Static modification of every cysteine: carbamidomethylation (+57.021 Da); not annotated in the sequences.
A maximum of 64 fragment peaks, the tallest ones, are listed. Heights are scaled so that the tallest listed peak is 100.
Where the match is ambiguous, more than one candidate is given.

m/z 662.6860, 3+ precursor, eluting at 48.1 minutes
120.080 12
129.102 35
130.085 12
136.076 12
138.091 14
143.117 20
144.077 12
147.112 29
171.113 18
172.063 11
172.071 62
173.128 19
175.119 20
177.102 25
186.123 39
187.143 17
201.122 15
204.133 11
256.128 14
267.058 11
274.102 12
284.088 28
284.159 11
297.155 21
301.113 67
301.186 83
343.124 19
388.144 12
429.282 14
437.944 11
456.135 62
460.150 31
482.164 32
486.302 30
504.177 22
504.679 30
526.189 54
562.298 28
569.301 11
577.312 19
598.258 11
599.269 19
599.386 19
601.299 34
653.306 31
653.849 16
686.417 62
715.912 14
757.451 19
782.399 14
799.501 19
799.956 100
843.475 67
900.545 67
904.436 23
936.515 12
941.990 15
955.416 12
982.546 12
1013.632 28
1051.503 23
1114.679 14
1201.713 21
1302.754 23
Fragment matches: 147.112 [y1], 204.133 [y2], 301.186 [y3], 429.282 [y4], 486.302 [y5], 599.386 [y6], 686.417 [y7], 799.501 [y8], 900.545 [y9], 1013.632 [y10], 1114.679 [y11], 1201.713 [y12], 1302.754 [y13], 715.912 [y14^2], 799.956 [y16^2], 843.475 [y17^2], 172.071 [b2], 301.113 [b3], 388.144 [b4], 129.102 [y1-H2O], 130.085 [y1-NH3], 186.123 [y2-H2O], 284.159 [y3-NH3], 284.088 [b3-NH3], 955.416 [b10-H2O], 144.077 [a2], 143.117 [internal IG-CO], 171.113 [internal IG], 173.128 [internal IS-CO], 201.122 [internal IS], 256.128 [internal SPA], 274.102 [internal GES], 297.155 [internal PAQ]
Best candidate: NGESPAQTSTITISIGKPGK
Reliability: very strong, 99%
PTMs: none
Mass error: -3.4 ppm
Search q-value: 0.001
Protein: Uncharacterized protein (NVIE_016740, A0A060HS03)
Residues: 577-596
Measured neutral mass: 1985.036 Da

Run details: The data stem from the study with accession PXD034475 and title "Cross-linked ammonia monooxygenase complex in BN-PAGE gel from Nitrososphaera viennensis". Material from Nitrososphaera viennensis EN76 was analysed. Recorded for this sample: strain: EN76; material: membrane protein complex (ammonia monooxygenase band); treatment: DSSO cross-linking; medium: freshwater medium with ammonium chloride and pyruvate, continuous culture; extract: DDM membrane extract, BN-PAGE band 7. Cleaved with trypsin. Fragmentation was carried out by HCD, with Q Exactive HF as the instrument.